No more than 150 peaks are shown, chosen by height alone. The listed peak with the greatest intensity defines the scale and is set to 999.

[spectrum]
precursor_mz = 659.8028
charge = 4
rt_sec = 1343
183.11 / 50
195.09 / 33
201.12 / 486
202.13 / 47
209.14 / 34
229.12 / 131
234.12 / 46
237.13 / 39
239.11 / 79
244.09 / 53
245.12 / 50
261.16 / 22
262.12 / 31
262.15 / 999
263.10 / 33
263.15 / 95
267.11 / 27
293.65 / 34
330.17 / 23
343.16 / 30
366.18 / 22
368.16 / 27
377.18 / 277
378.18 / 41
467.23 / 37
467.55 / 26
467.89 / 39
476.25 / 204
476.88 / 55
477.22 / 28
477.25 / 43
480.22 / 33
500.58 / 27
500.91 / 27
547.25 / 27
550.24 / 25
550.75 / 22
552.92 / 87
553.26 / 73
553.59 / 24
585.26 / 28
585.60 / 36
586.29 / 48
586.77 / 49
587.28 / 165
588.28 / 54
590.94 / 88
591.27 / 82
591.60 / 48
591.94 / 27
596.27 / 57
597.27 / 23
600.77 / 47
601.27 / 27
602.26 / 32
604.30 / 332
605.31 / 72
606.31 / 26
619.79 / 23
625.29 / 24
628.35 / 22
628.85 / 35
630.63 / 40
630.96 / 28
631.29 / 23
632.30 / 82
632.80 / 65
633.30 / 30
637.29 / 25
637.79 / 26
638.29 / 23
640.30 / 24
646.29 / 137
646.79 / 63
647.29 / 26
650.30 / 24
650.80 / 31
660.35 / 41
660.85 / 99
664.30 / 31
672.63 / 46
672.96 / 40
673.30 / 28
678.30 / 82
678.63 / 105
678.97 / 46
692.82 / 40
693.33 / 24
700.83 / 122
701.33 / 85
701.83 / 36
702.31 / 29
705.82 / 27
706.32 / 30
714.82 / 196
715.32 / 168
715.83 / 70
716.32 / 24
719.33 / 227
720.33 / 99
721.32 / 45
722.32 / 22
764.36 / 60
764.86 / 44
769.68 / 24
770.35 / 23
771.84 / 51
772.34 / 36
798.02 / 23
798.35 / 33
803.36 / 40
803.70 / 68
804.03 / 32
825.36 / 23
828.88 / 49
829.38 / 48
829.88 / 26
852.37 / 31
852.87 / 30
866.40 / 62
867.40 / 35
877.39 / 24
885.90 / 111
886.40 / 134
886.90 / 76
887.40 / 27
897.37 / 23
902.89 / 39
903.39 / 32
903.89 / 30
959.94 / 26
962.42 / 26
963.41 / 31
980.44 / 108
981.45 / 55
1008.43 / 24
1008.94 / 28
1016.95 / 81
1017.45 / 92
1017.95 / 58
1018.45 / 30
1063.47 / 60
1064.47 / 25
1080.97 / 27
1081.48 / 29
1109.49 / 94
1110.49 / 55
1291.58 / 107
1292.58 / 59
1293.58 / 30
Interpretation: DLTHEWDRTHHVENFDQVDSR
Confidence: very strong, 99%
Modified residues: none
Formula: C112H162N36O39
Precursor mass error: +0.8 ppm
Share of listed intensity explained: 78%
Bonds covered: 15 of 20
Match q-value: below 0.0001
Observed mass: 2635.182 Da
Stretches of unproven order: D1-L2, W6-D7, R8-H10, S20-R21
Peak annotations:
mz,ion
201.12,a2
202.13,a2 13C
209.14,int HV-CO
229.12,b2
234.12,int NF-CO
237.13,int HV
239.11,int TH
244.09,int EN
245.12,y2-NH3
262.12,int NF
262.15,y2
263.10,int FD
263.15,y2 13C
267.11,int HE
293.65,y5-H2O^2
330.17,b3
343.16,int VEN
366.18,int HVE
368.16,int THE
377.18,y3
378.18,y3 13C
467.23,b4
476.25,y4
476.88,b11^3
477.22,b11^3 13C
477.25,y4 13C
480.22,int HVEN
552.92,b13^3
553.26,b13^3 13C
553.59,b13^3 13C2
586.29,y5-H2O
587.28,y5-NH3
588.28,y5-NH3 13C
590.94,b14^3
591.27,b14^3 13C
591.60,b14^3 13C2
591.94,b14^3 13C3
596.27,b5
597.27,b5 13C
604.30,y5
605.31,y5 13C
606.31,y5 13C2
637.29,b10-H2O^2
637.79,b10-H2O^2 13C
638.29,b10-H2O^2 13C2
646.29,b10^2
646.79,b10^2 13C
647.29,b10^2 13C2
664.30,y11-H2O^2
678.30,b16^3
678.63,b16^3 13C
678.97,b16^3 13C2
702.31,y6-NH3
705.82,b11-H2O^2
706.32,b11-H2O^2 13C
714.82,b11^2
715.32,b11^2 13C
715.83,b11^2 13C2
716.32,b11^2 13C3
719.33,y6
720.33,y6 13C
764.36,b12^2
764.86,b12^2 13C
769.68,y18^3
803.36,y19^3
803.70,y19^3 13C
804.03,y19^3 13C2
828.88,b13^2
829.38,b13^2 13C
829.88,b13^2 13C2
866.40,y7
867.40,y7 13C
877.39,b14-NH3^2
885.90,b14^2
886.40,b14^2 13C
886.90,b14^2 13C2
887.40,b14^2 13C3
897.37,b7
963.41,y8-NH3
980.44,y8
981.45,y8 13C
1008.43,b16-NH3^2
1008.94,b16-NH3^2 13C
1016.95,b16^2
1017.45,b16^2 13C
1017.95,b16^2 13C2
1018.45,b16^2 13C3
1080.97,b17^2
1081.48,b17^2 13C
1109.49,y9
1110.49,y9 13C
1291.58,b10
1292.58,b10 13C
1293.58,b10 13C2

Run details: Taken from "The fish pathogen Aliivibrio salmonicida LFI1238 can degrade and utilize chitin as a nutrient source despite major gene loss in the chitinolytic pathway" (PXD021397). The sample was taken from Aliivibrio salmonicida LFI1238. The sample: strain: LFI1238; medium: minimal medium with 1% beta-chitin as sole carbon source; time: mid-exponential phase. Proteolysis was carried out with trypsin. Spectra were recorded on Q Exactive using HCD fragmentation.